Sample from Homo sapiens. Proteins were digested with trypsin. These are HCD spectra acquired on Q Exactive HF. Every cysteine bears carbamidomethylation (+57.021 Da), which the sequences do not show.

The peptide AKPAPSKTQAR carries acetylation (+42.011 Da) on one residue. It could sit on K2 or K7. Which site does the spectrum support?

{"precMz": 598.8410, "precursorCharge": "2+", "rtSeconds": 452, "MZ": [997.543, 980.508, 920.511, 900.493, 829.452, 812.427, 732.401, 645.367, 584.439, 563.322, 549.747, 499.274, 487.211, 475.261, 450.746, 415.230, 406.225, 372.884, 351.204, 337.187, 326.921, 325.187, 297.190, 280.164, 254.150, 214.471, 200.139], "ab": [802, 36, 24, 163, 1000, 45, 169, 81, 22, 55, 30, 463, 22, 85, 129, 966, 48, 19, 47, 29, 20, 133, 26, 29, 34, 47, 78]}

y7++ at 415.230, y7 at 829.452 and y9 at 997.543 can be explained by K7 but not by K2. Site assignment: K7 (AKPAPSK[Acetyl]TQAR).

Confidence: high, 99%
Peak annotations: 829.452 [y7], 415.230 [y7++], 997.543 [y9], 499.274 [y9++], 732.401 [y6], 900.493 [y8], 450.746 [y8++], 475.261 [y4], 645.367 [y5], 200.139 [b2], 563.322 [y10++], 406.225 [y7-H2O++], 351.204 [b4-NH3], 812.427 [y7-NH3], 980.508 [y9-NH3], 280.164 [b3-NH3], 297.190 [b3]